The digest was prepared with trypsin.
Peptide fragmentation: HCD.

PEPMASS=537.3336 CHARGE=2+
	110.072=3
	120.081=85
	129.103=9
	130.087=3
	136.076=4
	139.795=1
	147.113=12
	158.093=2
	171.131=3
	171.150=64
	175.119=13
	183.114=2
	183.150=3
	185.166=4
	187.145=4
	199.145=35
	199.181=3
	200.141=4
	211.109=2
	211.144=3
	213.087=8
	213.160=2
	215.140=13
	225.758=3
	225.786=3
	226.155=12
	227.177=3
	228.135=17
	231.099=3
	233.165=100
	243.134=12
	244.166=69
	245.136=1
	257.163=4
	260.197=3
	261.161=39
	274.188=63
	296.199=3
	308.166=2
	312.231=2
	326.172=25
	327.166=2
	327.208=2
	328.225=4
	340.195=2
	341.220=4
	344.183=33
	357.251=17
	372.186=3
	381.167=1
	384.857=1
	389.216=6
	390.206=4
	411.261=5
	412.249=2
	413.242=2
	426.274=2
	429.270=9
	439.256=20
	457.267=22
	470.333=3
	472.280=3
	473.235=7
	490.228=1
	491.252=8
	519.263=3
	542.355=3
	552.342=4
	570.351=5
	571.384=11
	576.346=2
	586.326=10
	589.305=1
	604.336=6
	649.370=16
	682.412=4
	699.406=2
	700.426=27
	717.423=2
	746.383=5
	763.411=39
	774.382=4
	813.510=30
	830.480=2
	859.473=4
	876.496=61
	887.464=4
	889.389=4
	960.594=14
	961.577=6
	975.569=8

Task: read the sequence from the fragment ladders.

Precursor m/z 537.3336, charge 2+, neutral mass 1072.653 Da.

The y series is read from the C-terminus and starts from water plus a proton (19.018):
y1 147.113: +128.095 = K
y2 244.166: +97.053 = P
y3 357.251: +113.085 = L/I
y4 470.333: +113.082 = L/I
y5 571.384: +101.051 = T
y6 700.426: +129.042 = E
y7 813.510: +113.084 = L/I
Delta (MH+ - last y): 260.15 = a gap that may be F + L/I (this step gives no order)

b ladder, starting at 1.007 for a proton, read from the N-terminus:
b2 261.161: +260.154 = a gap that may be F + L/I (this step gives no order)
b(n) 604.336: +343.175 = an unassigned stretch
b(n) 717.423: +113.087 = L/I
From the end of the b ladder to the whole peptide (MH+, less water): 338.23 = an unassigned stretch

Putting the steps together: [260.154 Da]LETLLPK. This is not a full sequence. Any L could be I.

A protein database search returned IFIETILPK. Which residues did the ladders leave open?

260.154 Da is IF, whose residues add up to 260.152.
The peptide's calculated mass is 1072.653 Da.

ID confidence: 99%
Assignments: 147.113 [y1 +K]; 244.166 [y2 +P]; 357.251 [y3 +L]; 470.333 [y4 +I]; 571.384 [y5 +T]; 700.426 [y6 +E]; 813.510 [y7 +I]; 261.161 [b2 +IF]; 604.336 [b5 +IET]; 717.423 [b6 +I]; 129.103 [y1-H2O]; 130.087 [y1-NH3]; 226.155 [y2-H2O]; 682.412 [y6-H2O]; 472.280 [y8-NH3 2+]; 586.326 [b5-H2O]; 699.406 [b6-H2O]; 233.165 [a2]; 183.150 [internal LP-CO]; 187.145 [internal TI-CO]; 199.181 [internal IL-CO]; 211.144 [internal LP]; 213.087 [internal ET-H2O]; 215.140 [internal TI]; 227.177 [internal IL]; 231.099 [internal ET]; 243.134 [internal IE]; 326.172 [internal IET-H2O]; 328.225 [internal TIL]; 344.183 [internal IET]; 390.206 [internal FIE]; 457.267 [internal IETI]; 491.252 [internal FIET]; 120.081 [immonium F]